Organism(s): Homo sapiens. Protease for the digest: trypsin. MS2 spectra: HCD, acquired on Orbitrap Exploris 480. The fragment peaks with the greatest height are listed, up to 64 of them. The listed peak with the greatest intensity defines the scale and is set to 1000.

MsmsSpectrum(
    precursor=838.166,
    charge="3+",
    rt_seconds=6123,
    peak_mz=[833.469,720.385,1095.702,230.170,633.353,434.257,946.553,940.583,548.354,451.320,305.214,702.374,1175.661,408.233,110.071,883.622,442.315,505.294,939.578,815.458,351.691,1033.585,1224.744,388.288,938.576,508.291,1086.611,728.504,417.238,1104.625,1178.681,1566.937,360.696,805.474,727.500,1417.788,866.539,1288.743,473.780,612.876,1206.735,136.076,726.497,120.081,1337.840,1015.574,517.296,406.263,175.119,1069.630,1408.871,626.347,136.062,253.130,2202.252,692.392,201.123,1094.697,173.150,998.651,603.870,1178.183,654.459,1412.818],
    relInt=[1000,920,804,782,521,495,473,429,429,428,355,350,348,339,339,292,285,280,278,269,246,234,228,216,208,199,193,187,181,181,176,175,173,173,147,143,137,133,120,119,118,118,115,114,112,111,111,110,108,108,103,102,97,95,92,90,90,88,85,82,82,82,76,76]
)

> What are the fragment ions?
y1+ +K[TMTpro] at 451.320 | y2+ +K[TMTpro] at 883.622 | y2++ at 442.315 | y3+ +D at 998.651 | y4+ +P at 1095.702 | y4++ at 548.354 | y5+ +E at 1224.744 | y5++ at 612.876 | y6+ +I at 1337.840 | y7+ +A at 1408.871 | y9+ +SA at 1566.937 | b1+ +[TMTpro]-E at 434.257 | b2+ +A at 505.294 | b3+ +Q at 633.353 | b4+ +S at 720.385 | b5+ +L at 833.469 | b6+ +I at 946.553 | b7+ +S at 1033.585 | b8+ +A at 1104.625 | b9+ +A at 1175.661 | b10+ +I at 1288.743 | b11+ +E at 1417.788 | y5-H2O+ at 1206.735 | y5-H2O++ at 603.870 | b4-H2O+ at 702.374 | b5-H2O+ at 815.458 | b7-H2O+ at 1015.574 | b8-H2O+ at 1086.611 | a1+ at 406.263 | a4+ at 692.392 | a5+ at 805.474 | internal SL at 201.123 | intact tag at 305.214

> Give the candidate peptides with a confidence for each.
[TMTpro]-EAQSLISAAIEPDK[TMTpro]K[TMTpro] (prob. 99%)